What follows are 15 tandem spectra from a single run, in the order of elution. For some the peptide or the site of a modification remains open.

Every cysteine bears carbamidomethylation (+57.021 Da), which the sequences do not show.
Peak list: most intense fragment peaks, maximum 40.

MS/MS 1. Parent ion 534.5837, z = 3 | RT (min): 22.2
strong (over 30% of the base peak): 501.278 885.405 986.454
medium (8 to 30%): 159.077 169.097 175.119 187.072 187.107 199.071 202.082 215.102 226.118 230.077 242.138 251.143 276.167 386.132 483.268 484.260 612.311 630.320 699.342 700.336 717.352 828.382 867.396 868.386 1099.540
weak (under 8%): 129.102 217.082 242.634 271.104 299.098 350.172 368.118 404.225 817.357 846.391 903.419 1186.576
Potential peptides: no reliable match

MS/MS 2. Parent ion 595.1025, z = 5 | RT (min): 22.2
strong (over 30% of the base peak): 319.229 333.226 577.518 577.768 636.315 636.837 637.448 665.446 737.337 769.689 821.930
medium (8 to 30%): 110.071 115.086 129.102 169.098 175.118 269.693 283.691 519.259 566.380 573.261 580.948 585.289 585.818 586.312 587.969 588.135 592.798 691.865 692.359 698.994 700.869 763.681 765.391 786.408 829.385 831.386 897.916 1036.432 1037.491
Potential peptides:
* RKIPAVPN[Deamidated]GTAAHGEAEPHGGHSGPELQR (90%)
Share of listed intensity explained: 42%
Backbone bonds with an ion: 10 of 28
Annotation:
mz,ion
769.689,y23^3+
665.446,b6
737.337,y22^3+
333.226,b6^2+
636.315,y12^2+
637.448,a6
698.994,y21^3+
829.385,y16^2+
110.071,Imm-H
283.691,b5^2+
566.380,b5
519.259,y10^2+
897.916,y17^2+
175.118,y1
786.408,y7

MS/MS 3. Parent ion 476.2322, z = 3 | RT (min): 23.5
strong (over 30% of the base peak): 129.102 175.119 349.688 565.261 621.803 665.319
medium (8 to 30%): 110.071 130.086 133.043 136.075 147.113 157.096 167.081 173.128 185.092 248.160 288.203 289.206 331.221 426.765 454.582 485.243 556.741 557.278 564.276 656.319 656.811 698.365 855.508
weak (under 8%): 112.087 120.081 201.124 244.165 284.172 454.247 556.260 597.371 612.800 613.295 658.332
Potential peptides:
* PSLCGVDHTERR (99%)
Share of listed intensity explained: 65%
Backbone bonds with an ion: 7 of 11
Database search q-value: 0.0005
Annotation:
mz,ion
665.319,y11^2+
349.688,y5^2+
565.261,y9^2+
621.803,y10^2+
175.119,y1
157.096,a2
185.092,b2
110.071,Imm-H
656.811,y11-NH3^2+
656.319,y11-H2O^2+
485.243,y8^2+
698.365,y5
173.128,int SL-CO
331.221,y2
167.081,b2-H2O
133.043,Imm-C(cam)
556.260,y9-H2O^2+
201.124,int SL
613.295,y10-NH3^2+
112.087,Imm-R-NH3
612.800,y10-H2O^2+

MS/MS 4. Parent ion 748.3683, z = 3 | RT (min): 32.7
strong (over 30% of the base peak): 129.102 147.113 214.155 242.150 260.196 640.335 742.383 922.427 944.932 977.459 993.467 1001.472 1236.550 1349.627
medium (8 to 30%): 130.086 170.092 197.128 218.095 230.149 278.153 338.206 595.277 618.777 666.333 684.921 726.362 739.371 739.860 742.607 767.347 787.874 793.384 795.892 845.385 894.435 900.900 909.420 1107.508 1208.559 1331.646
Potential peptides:
* QLIAQDNEPEKPVADSETKM (90%)
Share of listed intensity explained: 36%
Backbone bonds with an ion: 9 of 19
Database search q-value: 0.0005
Protein: Excitatory amino acid transporter 1 (Slc1a3, P56564)
Annotation:
mz,ion
944.932,y17^2+
977.459,y9
1001.472,y18^2+
214.155,a2
242.150,b2
1331.646,y12
909.420,y16^2+
845.385,y15^2+
894.435,b8-H2O
900.900,y16-NH3^2+
666.333,y12^2+
338.206,b3-NH3
278.153,y2
595.277,y5
787.874,y14^2+

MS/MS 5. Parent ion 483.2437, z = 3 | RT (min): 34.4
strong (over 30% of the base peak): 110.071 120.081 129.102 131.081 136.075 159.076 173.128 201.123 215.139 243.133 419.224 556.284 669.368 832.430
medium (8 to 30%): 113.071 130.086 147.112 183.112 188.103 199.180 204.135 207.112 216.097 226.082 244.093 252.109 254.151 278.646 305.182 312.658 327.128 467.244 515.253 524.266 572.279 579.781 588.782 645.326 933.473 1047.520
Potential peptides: no reliable match

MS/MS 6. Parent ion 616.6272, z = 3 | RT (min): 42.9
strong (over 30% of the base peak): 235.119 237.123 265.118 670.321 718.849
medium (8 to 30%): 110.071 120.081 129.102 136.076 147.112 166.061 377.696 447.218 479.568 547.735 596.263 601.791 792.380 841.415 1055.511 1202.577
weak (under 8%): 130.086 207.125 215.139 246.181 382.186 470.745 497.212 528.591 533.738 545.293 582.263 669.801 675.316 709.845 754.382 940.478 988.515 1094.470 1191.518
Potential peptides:
* TYFPHFDVSHGS[Formyl]AQVK (80%)
Annotation:
mz,ion
237.123,a2
718.849,y13^2+
670.321,y12^2+
265.118,b2
235.119,int PH
120.081,Imm-F
479.568,y13^3+
1202.577,y11
110.071,Imm-H
601.791,y11^2+
792.380,y14^2+
1055.511,y10
841.415,y8
136.076,Imm-Y
129.102,y1-H2O
147.112,y1
377.696,y7^2+
130.086,y1-NH3
528.591,y14^3+
754.382,y7
246.181,y2
497.212,int PHFD
207.125,int PH-CO
940.478,y9
382.186,int FPH
470.745,y9^2+
709.845,y13-H2O^2+

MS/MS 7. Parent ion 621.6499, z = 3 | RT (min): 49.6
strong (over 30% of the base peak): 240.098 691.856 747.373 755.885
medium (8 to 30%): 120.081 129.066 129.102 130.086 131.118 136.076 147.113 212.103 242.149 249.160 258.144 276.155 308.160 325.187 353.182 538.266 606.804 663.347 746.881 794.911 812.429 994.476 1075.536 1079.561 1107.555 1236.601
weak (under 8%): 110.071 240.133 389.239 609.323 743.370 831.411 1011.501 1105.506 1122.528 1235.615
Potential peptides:
* [Glu->pyro-Glu]-EQLQGLNDRFAGYIEK (75%)
Annotation:
mz,ion
691.856,y12^2+
240.098,b2
747.373,b7-H2O
755.885,y13^2+
147.113,y1
136.076,Imm-Y
129.102,y1-H2O
353.182,b3
276.155,y2
606.804,y10^2+
258.144,y2-H2O
129.066,int AG
242.149,int QL
1236.601,b11-H2O
130.086,y1-NH3
812.429,y14^2+
663.347,y11^2+
212.103,a2
120.081,Imm-F
325.187,a3
538.266,b5
746.881,y13-H2O^2+
389.239,y3
609.323,y5

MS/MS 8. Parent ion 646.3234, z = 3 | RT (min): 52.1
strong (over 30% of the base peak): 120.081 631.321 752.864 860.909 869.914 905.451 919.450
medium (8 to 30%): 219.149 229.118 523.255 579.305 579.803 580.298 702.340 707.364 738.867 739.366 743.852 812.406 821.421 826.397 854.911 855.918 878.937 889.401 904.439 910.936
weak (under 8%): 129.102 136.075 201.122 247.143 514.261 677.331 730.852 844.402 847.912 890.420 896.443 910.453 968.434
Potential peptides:
* IDEVEEM[Oxidation]LTNNRIWR via the M+3 peak (45%)
* IDEVEEMLTNNRIW[Oxidation]R via the M+3 peak (15%)
Annotation, taking the likeliest candidate:
mz,ion
910.936,y14^2+
739.366,y11^2+
878.937,y14-CH4SO^2+
229.118,b2
707.364,y11-CH4SO^2+
201.122,a2
844.402,y13-H2O^2+
730.852,b12^2+

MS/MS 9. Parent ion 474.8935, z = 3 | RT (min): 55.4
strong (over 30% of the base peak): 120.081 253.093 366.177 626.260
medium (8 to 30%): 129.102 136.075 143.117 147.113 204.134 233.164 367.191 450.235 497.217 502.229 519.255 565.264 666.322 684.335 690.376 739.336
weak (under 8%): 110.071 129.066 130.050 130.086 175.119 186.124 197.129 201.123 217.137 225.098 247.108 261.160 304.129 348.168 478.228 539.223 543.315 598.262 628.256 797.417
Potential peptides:
* DHIMEIFST[Dehydrated]YGK (80%)
* DHIMEIFS[Dehydrated]TYGK (10%)
Annotation, taking the likeliest candidate:
mz,ion
120.081,Imm-F
253.093,b2
626.260,b5
366.177,b3
684.335,y6
497.217,b4
204.134,y2
129.102,y1-H2O
147.113,y1
233.164,int IF-CO
450.235,y4
136.075,Imm-Y
519.255,y5-H2O
666.322,y6-H2O
739.336,b6
598.262,a5
110.071,Imm-H
225.098,a2
130.086,y1-NH3
261.160,int IF
797.417,y7
304.129,int T[Dehydrated]YG
186.124,y2-H2O
348.168,b3-H2O
247.108,int T[Dehydrated]Y

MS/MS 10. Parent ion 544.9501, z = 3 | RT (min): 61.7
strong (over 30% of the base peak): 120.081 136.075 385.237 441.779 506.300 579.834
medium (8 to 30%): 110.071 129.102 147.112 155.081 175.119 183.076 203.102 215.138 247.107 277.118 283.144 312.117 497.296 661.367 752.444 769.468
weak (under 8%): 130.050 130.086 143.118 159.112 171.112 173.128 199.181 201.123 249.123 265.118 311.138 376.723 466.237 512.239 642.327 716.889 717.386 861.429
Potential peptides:
* [Glu->pyro-Glu]-EAEYFELPELVRR (70%)
Annotation:
mz,ion
136.075,Imm-Y
579.834,y9^2+
506.300,y8^2+
120.081,Imm-F
385.237,y6^2+
441.779,y7^2+
661.367,y10^2+
175.119,y1
183.076,b2
277.118,int FE
155.081,a2
769.468,y6
312.117,b3
497.296,y8-H2O^2+
752.444,y6-NH3
283.144,int YF-CO
376.723,y6-NH3^2+
249.123,int FE-CO
311.138,int YF

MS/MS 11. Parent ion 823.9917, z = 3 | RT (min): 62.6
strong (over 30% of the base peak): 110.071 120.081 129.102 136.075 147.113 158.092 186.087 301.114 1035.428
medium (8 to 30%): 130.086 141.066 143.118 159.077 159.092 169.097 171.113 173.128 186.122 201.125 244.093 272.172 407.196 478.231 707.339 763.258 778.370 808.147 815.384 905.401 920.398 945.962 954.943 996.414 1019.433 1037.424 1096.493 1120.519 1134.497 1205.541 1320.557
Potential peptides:
* NADMSEDMQQDAVD[Dehydrated]CATQAMEK (75%)
* NADMSEDMQQDAVDCAT[Dehydrated]QAMEK (10%)
Protein: Dynein light chain 2, cytoplasmic (DYNLL2, Q96FJ2)
Annotation, taking the likeliest candidate:
mz,ion
129.102,y1-H2O
186.087,b2
1035.428,y9
158.092,a2
147.113,y1
301.114,b3
1134.497,y10
920.398,y8-H2O
478.231,y4
130.086,y1-NH3
171.113,int AV
707.339,y6
778.370,y7
244.093,int QD
763.258,b7
1320.557,y12
407.196,y3
1205.541,y11
143.118,int AV-CO

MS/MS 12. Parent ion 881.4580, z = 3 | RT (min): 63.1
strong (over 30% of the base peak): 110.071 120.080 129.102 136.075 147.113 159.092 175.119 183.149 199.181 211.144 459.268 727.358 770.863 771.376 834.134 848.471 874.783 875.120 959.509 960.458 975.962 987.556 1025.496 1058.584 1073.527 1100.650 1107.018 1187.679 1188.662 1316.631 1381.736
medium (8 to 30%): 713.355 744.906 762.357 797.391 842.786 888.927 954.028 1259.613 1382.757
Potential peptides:
* ARSGDNPVYIWGHSLGTGVATNLVR via the M+2 peak (90%)
Share of listed intensity explained: 52%
Backbone bonds with an ion: 9 of 24
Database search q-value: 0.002
Annotation:
mz,ion
875.120,precursor-NH3^3+
987.556,y10
110.071,Imm-H
1187.679,y12
136.075,Imm-Y
1073.527,b10
874.783,precursor-H2O^3+
770.863,b14^2+
1316.631,b12
975.962,b19-NH3^2+
960.458,b9
175.119,y1
1100.650,y11
727.358,b13^2+
159.092,Imm-W
1381.736,y14
797.391,b8
762.357,b14-NH3^2+
1259.613,b11

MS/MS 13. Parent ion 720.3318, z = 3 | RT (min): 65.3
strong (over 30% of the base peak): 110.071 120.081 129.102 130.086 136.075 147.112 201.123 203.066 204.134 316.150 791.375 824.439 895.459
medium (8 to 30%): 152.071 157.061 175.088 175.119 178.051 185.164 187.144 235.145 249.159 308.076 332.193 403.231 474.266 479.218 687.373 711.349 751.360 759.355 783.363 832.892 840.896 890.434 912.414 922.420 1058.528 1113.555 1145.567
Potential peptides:
* SDIYVCM[Dioxidation]ISYAHNVAAQGK (90%)
Share of listed intensity explained: 69%
Backbone bonds with an ion: 15 of 18
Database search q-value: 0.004
Annotation:
mz,ion
136.075,Imm-Y
129.102,y1-H2O
316.150,b3
110.071,Imm-H
147.112,y1
204.134,y2
203.066,b2
824.439,y8
201.123,int IS
791.375,y14^2+
130.086,y1-NH3
895.459,y9
403.231,y4
840.896,y15^2+
1145.567,y11
687.373,y7
479.218,b4
922.420,y16^2+
474.266,y5
1058.528,y10
332.193,y3
711.349,y13^2+

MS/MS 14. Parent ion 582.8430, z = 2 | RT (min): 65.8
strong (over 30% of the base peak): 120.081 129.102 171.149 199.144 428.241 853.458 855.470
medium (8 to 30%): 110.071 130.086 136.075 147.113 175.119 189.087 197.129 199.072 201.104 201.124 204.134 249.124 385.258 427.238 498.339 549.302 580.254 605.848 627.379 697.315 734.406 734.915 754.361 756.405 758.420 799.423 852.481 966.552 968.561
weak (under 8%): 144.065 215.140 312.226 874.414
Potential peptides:
* VVLPM[Oxidation]E[Dehydrated]LPIR (85%)
Share of listed intensity explained: 43%
Backbone bonds with an ion: 6 of 9
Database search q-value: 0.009
Annotation:
mz,ion
199.144,b2
171.149,a2
853.458,y7
427.238,y7^2+
175.119,y1
966.552,y8
498.339,y4
756.405,y6
385.258,y3
312.226,b3

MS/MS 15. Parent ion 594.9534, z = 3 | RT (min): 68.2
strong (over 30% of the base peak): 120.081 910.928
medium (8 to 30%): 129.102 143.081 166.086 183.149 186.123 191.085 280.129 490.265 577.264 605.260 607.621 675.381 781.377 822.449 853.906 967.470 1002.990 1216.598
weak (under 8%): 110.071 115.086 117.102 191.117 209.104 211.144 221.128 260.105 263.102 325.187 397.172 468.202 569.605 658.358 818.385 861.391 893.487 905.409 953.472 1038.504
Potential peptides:
* SMTSELEEMVSPWKK via the M+1 peak (35%)
Annotation:
mz,ion
129.102,y1-H2O
191.085,a2
818.385,b14^2+

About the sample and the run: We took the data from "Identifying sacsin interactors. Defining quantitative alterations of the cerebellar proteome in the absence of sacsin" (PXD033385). Species in the dataset: Homo sapiens and Mus musculus. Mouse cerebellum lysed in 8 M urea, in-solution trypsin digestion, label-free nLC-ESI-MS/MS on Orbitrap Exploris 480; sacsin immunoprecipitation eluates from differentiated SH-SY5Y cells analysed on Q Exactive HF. Recorded for this sample: strain: C57BL/6; material: cerebellum; genotype: wild type; extract: whole tissue lysate (8 M urea); method: Orbitrap Exploris 480. Enzyme: trypsin. The fragmentation method was HCD.